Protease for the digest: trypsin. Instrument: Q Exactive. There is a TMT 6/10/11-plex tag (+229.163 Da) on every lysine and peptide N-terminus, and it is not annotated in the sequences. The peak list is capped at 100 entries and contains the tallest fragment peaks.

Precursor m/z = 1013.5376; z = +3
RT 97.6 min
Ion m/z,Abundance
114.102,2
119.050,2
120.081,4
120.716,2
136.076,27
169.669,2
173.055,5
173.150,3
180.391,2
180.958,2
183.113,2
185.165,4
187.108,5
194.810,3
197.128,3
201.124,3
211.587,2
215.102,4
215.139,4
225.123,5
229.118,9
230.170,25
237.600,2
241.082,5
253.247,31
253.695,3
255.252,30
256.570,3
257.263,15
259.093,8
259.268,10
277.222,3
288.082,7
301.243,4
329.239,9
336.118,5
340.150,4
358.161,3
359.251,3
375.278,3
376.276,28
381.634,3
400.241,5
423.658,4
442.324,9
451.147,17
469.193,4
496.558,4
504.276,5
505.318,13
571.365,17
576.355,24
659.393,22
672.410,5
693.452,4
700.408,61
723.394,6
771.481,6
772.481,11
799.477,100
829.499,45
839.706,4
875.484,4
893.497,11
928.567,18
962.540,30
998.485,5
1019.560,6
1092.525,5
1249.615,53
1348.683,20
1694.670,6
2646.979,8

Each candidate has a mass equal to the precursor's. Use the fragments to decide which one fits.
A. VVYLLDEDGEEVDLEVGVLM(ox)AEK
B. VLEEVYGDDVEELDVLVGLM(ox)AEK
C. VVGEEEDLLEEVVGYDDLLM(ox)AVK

B

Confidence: 99%
Peak labels:
136.076,imm Y
173.055,int(GD)
187.108,int(DV-CO)
201.124,int(EV-CO)
215.102,int(DV)
229.118,int(EV)
230.170,cleaved tag
241.082,int(EE-H2O)
259.093,int(EE)
288.082,int(GDD)
301.243,a1
329.239,b1
336.118,int(YGD)
340.150,int(EEV-H2O)
358.161,int(EEV)
359.251,y1-NH3
376.276,y1
442.324,b2
451.147,int(YGDD)
505.318,y2
571.365,b3
576.355,y3
659.393,y4-CH4SO
672.410,a4
700.408,b4
723.394,y4
771.481,a5
772.481,y5-CH4SO
799.477,b5
829.499,y6-CH4SO
875.484,y6-H2O
893.497,y6
928.567,y7-CH4SO
962.540,b6
1019.560,b7
1249.615,b9
1348.683,b10